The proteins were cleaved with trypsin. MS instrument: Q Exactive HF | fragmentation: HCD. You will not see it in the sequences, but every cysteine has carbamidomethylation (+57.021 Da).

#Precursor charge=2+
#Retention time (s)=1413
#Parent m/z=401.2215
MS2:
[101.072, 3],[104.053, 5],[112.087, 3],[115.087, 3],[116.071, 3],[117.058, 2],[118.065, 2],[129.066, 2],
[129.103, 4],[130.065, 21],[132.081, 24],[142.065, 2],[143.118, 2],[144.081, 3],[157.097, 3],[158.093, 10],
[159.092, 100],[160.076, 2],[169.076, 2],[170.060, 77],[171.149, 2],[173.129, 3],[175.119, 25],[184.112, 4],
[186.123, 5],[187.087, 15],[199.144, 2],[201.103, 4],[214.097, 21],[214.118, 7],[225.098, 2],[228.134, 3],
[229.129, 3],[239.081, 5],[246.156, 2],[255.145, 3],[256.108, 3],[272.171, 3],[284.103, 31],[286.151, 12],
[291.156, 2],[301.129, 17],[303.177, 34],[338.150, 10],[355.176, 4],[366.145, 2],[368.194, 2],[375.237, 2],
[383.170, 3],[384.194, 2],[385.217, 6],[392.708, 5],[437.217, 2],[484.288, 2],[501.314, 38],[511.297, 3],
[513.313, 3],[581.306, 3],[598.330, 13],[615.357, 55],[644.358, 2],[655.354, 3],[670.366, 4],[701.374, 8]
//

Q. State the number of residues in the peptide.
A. Number of residues: 7.

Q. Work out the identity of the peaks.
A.
mz,ion
101.072,internal-GA-28
112.087,imm(R-17)
129.066,internal-GA
129.103,internal-VG-28
157.097,internal-VG
158.093,y1-17
159.092,imm(W)
171.149,internal-VV-28
175.119,y1
186.123,internal-NV-28
199.144,internal-VV
214.118,internal-NV
228.134,internal-VGA
229.129,y2-17
246.156,y2
284.103,b2-17
286.151,y3-17
301.129,b2
303.177,y3
383.170,b3-17
385.217,y4-17
392.708,precursor-17^2+
484.288,y5-17
501.314,y5
598.330,y6-17
615.357,y6

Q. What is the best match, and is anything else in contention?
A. WNVVGAR, confident, 99%

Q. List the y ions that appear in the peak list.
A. y1, y2, y3, y5 and y6.

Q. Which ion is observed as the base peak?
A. m/z 159.092 represents imm(W), namely the immonium ion of tryptophan.

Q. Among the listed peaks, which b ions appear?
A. b2.

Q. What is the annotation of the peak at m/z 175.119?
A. m/z 175.119 corresponds to y1, i.e. the last residue (R), charge 1+.